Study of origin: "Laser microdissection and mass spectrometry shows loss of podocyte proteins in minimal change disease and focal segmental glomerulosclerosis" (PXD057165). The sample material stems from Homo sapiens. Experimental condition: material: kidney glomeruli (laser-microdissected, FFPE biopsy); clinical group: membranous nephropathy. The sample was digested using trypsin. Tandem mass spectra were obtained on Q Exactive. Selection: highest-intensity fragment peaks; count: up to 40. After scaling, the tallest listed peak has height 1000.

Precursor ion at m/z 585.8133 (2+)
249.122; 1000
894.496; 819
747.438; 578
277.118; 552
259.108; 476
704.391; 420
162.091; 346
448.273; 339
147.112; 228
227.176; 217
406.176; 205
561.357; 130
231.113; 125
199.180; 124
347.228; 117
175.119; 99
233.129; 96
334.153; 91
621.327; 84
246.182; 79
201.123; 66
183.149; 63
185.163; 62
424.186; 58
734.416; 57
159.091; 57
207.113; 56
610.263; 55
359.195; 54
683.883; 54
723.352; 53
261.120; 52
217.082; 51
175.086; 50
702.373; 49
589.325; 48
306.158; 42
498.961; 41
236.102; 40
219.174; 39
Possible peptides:
1. [+26.0157]-YSFWLTTVK [very likely, 85%]
Mods: an acetaldehyde adduct on the N-terminus
Monoisotopic mass: 1169.6121 Da
Error: -0.0 ppm
Measured neutral mass: 1169.612 Da
Labelled peaks:
249.122; 1000 (a2)
894.496; 819 (y7)
747.438; 578 (y6)
277.118; 552 (b2)
259.108; 476 (b2-18)
704.391; 420 (unknown)
162.091; 346 (a1)
448.273; 339 (y4)
147.112; 228 (y1)
227.176; 217 (unknown)
406.176; 205 (b3-18)
561.357; 130 (y5)
231.113; 125 (unknown)
199.180; 124 (unknown)
347.228; 117 (y3)
175.119; 99 (unknown)
233.129; 96 (unknown)
334.153; 91 (internal FW)
621.327; 84 (unknown)
246.182; 79 (y2)
201.123; 66 (internal TV)
183.149; 63 (unknown)
185.163; 62 (unknown)
424.186; 58 (b3)
734.416; 57 (unknown)
159.091; 57 (imm W)
207.113; 56 (unknown)
610.263; 55 (b4)
359.195; 54 (unknown)
683.883; 54 (unknown)
723.352; 53 (b5)
261.120; 52 (unknown)
217.082; 51 (unknown)
175.086; 50 (unknown)
702.373; 49 (unknown)
589.325; 48 (unknown)
306.158; 42 (internal FW-28)
498.961; 41 (unknown)
236.102; 40 (unknown)
219.174; 39 (unknown)